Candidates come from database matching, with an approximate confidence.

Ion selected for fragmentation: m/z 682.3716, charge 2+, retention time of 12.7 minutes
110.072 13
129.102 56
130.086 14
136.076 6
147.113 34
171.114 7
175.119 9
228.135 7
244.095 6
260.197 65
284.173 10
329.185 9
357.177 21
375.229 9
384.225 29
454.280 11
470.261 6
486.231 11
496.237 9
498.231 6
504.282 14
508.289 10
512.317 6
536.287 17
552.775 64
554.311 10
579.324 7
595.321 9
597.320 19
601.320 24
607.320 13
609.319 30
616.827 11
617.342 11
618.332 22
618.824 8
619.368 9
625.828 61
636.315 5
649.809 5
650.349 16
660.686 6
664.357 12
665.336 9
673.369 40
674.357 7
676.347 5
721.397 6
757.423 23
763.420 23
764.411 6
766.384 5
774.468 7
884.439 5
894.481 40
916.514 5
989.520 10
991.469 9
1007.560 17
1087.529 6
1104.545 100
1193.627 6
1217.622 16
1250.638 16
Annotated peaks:
  147.11 y1
  260.20 y2
  375.23 y3
  601.32 y5
  757.42 y6
  894.48 y7
  1007.56 y8
  504.28 y8++
  1193.63 y10
  597.32 y10++
  1250.64 y11
  625.83 y11++
  171.11 b2
  228.14 b3
  357.18 b4
  470.26 b5
  607.32 b6
  763.42 b7
  989.52 b9
  1104.55 b10
  552.78 b10++
  1217.62 b11
  609.32 b11++
  129.10 y1-H2O
  130.09 y1-NH3
  616.83 y11-H2O++
  1087.53 b10-NH3
  329.19 a4
  579.32 a6
  673.37 parent-H2O++
  244.10 int GGE
  498.23 int RPED
  110.07 H immonium
Putative peptide: IGGELHRPEDLK 99%
Chemical formula: C59H98N18O19
Mass error: +2.3 ppm
Matched intensity: 73%
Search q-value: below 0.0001
From protein: 2-oxoglutarate synthase subunit KorA (korA, Q6M1B3)
Residues: 349-360
Organism: Methanococcus maripaludis
Measured neutral mass: 1362.729 Da
Order not shown by the fragments: P8-E9

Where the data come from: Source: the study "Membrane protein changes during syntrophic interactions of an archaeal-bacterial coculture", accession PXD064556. The study covers Nitratidesulfovibrio vulgaris str. Hildenborough and Methanococcus maripaludis S2. The sample: treatment: monoculture; material: whole cells; medium: CCMA medium, anaerobic, 37 °C; time: stationary phase. The protease used was trypsin. Spectra were recorded on Orbitrap Exploris 480 using HCD fragmentation.